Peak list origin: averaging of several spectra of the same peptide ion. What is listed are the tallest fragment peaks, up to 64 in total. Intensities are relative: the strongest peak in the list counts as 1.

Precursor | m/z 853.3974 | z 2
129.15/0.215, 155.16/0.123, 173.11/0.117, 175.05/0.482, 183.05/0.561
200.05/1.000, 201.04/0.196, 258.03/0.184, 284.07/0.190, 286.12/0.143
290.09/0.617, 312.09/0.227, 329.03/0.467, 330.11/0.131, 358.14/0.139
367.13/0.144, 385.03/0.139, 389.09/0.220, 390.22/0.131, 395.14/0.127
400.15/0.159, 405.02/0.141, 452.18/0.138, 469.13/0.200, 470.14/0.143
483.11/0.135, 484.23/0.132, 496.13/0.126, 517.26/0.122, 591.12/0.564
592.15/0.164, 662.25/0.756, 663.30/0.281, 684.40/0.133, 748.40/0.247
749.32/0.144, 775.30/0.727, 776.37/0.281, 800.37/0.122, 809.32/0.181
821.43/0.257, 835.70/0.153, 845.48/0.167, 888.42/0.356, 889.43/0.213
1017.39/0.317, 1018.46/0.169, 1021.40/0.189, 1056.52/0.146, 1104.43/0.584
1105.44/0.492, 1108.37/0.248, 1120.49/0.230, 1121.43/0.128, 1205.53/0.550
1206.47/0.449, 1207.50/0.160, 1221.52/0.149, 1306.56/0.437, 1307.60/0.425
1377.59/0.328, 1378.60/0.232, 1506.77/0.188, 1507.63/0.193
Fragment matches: y1+ +R = 175.05, y2+ +D = 290.09, y3+ +D = 405.02, y5+ +GE = 591.12, y6+ +A = 662.25, y7+ +L = 775.30, y8+ +I = 888.42, y9+ +E = 1017.39, y10+ +S = 1104.43, y11+ +T = 1205.53, y12+ +T = 1306.56, y13+ +A = 1377.59, y14+ +E = 1506.77, b2+ +AQ = 200.05, b3+ +E = 329.03, b4+ +A = 400.15, b2-NH3+ = 183.05, b3-NH3+ = 312.09, b5-H2O+ = 483.11, b8-H2O+ = 800.37, y5+ iso1 = 592.15, y6+ iso1 = 663.30, y7+ iso1 = 776.37, y8+ iso1 = 889.43, y9+ iso1 = 1018.46, y10+ iso1 = 1105.44, y11+ iso1 = 1206.47, y12+ iso1 = 1307.60, y13+ iso1 = 1378.60, y14+ iso1 = 1507.63
Putative peptide: AQEATTSEILAGEDDR 99%
Modifications: none
Calculated monoisotopic mass: 1704.7802 Da
Backbone bonds with an ion: 13 of 15
Residues whose order the peaks leave open: A1-Q2, G12-E13

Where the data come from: Sampled organism(s): Zea mays. Method used for fragmentation: HCD. The fragment scans are low resolution (about ±0.5 m/z).